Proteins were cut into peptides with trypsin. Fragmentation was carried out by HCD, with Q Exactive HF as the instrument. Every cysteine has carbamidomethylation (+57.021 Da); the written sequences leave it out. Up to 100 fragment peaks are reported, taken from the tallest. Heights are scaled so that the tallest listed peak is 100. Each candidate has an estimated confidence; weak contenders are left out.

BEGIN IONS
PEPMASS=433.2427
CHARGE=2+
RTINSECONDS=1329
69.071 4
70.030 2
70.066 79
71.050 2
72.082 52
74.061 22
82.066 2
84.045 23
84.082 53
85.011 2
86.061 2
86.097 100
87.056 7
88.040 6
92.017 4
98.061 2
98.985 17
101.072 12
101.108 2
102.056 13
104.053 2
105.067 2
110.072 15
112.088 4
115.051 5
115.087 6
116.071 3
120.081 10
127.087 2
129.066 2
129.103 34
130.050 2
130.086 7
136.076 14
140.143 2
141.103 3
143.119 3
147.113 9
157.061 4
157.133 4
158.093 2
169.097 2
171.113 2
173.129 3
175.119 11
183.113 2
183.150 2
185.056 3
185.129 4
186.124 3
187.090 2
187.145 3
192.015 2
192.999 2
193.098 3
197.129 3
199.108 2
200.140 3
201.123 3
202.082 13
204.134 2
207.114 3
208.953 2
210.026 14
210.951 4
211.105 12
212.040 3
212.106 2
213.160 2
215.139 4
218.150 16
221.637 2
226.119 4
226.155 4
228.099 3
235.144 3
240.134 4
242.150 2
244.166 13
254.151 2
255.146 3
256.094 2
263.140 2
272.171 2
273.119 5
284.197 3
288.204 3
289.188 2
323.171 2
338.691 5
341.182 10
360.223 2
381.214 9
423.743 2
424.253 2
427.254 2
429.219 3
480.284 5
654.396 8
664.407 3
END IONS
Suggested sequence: SNAIVYAK
Estimated probability: 0.99
PTMs: none
Chemical formula: C39H64N10O12
Precursor error: +0.4 ppm
Share of listed intensity explained: 43%
Precursor neutral mass: 864.471 Da
Identified fragments:
y1 +K: 147.113
y2 +A: 218.150
y3 +Y: 381.214
y4 +V: 480.284
y6 +AI: 664.407
b2 +SN: 202.082
b3 +A: 273.119
y1-H2O: 129.103
y1-NH3: 130.086
y2-H2O: 200.140
y2-NH3: 201.123
b2-NH3: 185.056
b3-NH3: 256.094
int. AIV: 284.197
immonium V: 72.082
immonium K-NH3: 84.082
immonium L/I: 86.097
immonium N: 87.056
immonium K: 101.108
immonium Y: 136.076